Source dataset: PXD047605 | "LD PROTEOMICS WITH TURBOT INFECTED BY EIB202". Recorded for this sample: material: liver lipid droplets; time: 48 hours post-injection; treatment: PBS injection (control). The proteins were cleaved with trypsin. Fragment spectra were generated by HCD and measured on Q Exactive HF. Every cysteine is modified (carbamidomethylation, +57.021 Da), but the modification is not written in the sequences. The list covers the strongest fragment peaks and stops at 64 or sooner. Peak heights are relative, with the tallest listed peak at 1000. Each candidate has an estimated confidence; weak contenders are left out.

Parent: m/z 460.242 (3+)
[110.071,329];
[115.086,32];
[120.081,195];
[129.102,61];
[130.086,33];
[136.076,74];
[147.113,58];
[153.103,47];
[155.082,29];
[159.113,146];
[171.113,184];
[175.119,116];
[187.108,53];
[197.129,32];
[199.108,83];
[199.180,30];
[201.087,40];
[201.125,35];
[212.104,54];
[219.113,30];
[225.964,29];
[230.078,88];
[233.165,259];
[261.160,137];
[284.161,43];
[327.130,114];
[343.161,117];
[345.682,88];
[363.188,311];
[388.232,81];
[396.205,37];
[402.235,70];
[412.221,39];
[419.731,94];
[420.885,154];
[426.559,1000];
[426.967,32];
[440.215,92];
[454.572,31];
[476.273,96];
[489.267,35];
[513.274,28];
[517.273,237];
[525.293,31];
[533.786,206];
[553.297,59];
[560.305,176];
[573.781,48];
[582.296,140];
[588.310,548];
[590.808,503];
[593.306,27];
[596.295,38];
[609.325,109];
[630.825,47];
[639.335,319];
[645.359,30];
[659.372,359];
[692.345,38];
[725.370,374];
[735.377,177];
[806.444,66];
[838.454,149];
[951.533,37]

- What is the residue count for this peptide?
  Length: 12 residues.

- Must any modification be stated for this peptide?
  No.

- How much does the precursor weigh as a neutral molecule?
  Subtract 1.00728 from the m/z and multiply the result by 3: 1377.704 Da.

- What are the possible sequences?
  1. TPNDLLHAENVR | 0.99

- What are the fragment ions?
  175.119  y1
388.232  y3
517.273  y4
588.310  y5
725.370  y6
363.188  y6++
838.454  y7
419.731  y7++
951.533  y8
476.273  y8++
533.786  y9++
590.808  y10++
639.335  y11++
426.559  y11+++
199.108  b2
396.205  b7++
582.296  y10-NH3++
630.825  y11-NH3++
171.113  a2
201.087  int(AE)
212.104  int(PN)
230.078  int(ND)
327.130  int(PND)
343.161  int(NDL)
440.215  int(PNDL)
553.297  int(PNDLL)
110.071  imm(H)